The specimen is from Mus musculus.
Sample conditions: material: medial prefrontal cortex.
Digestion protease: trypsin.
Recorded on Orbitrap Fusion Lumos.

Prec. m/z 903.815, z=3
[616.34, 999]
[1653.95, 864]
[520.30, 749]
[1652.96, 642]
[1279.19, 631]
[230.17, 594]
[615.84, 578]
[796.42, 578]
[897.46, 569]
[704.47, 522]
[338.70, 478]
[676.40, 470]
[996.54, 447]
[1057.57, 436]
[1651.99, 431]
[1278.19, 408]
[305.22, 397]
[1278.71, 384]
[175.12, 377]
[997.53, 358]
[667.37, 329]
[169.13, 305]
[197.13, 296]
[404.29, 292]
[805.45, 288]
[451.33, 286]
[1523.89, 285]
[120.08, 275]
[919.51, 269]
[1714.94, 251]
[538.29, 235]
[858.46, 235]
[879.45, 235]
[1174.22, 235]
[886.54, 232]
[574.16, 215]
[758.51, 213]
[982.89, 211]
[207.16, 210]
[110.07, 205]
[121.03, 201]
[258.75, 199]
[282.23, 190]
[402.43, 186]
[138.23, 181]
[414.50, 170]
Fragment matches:
mz,ion
520.30,b2
615.84,y11^2
796.42,b4
897.46,b5
338.70,y5^2
676.40,y5
996.54,b6
305.22,whole tag
175.12,y1
667.37,b3
120.08,imm. F
879.45,b5-H2O
Best match: [TMTpro]-NTFETVPVTADGVPVSDRPFTR, probability 0.90
Mods: a TMTpro tag on the N-terminus
Elemental formula: C114[13C]7H190N30[15N]2O38
Intensity explained: 32%
Bond coverage: 8 of 21
Source protein: Disco-interacting protein 2 homolog A (Dip2a, Q8BWT5)
Protein's organism: Mus musculus
Order not fixed by the main ion series: N1-T2, P7-D11, G12-D17, R18-T21